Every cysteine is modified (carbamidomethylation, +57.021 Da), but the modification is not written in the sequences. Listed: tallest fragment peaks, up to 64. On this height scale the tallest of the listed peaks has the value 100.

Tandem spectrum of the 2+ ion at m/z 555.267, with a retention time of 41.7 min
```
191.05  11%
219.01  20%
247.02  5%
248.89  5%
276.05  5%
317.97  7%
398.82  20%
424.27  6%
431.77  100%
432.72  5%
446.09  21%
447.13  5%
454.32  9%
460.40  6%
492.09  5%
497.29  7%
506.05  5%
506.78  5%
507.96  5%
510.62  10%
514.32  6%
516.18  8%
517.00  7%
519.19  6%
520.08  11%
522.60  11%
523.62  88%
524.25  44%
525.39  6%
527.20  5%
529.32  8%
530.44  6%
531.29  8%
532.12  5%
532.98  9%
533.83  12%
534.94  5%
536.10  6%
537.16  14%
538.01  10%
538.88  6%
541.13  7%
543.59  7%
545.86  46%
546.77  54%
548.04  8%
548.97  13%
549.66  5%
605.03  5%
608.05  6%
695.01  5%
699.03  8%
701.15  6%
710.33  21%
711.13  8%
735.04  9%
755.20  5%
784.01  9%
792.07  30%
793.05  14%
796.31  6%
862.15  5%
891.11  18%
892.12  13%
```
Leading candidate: AFVGWGTDEK
ID confidence: 99%
Modified residues: none | Chemical formula: C51H72N12O16 | Monoisotopic mass: 1108.5189 Da | Intensity explained: 26% | Bond coverage: 6 of 9 | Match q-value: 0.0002 | Residues whose order the peaks leave open: A1-F2, T7-D8, E9-K10
Assigned peaks: 191.05 = a2, 219.01 = b2, 276.05 = y2, 317.97 = b3, 446.09 = y8^2+, 492.09 = y4, 545.86 = prec-18^2+, 548.97 = y5, 701.15 = b7-18, 735.04 = y6, 792.07 = y7, 793.05 = y7 13C, 891.11 = y8, 892.12 = y8 13C

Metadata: For digestion, trypsin was used. Precursors were fragmented using CID. Fragment masses are of low resolution, good to about 0.5 m/z.